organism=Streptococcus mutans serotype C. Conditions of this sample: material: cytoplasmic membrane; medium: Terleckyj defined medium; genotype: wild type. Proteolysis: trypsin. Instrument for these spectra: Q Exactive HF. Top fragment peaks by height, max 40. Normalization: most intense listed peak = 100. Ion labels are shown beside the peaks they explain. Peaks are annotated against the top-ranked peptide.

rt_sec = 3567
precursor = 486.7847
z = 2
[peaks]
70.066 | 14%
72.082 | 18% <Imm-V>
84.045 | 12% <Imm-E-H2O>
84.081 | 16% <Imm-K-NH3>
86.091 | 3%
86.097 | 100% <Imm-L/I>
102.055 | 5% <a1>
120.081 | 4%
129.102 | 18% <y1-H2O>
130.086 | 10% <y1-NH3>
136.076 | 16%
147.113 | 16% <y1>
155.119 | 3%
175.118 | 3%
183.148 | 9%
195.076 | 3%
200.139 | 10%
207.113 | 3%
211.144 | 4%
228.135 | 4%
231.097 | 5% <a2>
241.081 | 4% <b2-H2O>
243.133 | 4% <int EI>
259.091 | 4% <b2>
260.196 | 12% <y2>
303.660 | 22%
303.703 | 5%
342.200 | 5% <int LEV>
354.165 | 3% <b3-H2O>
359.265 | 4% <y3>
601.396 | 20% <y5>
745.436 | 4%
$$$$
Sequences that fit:
1) EEILEVIK, probability 99%
Molecular formula: C44H77N9O15 | Theoretical neutral mass: 971.5539 Da | Share of listed intensity explained: 71% | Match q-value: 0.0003 | Measured neutral mass: 971.555 Da | Stretches of unproven order: L4-E5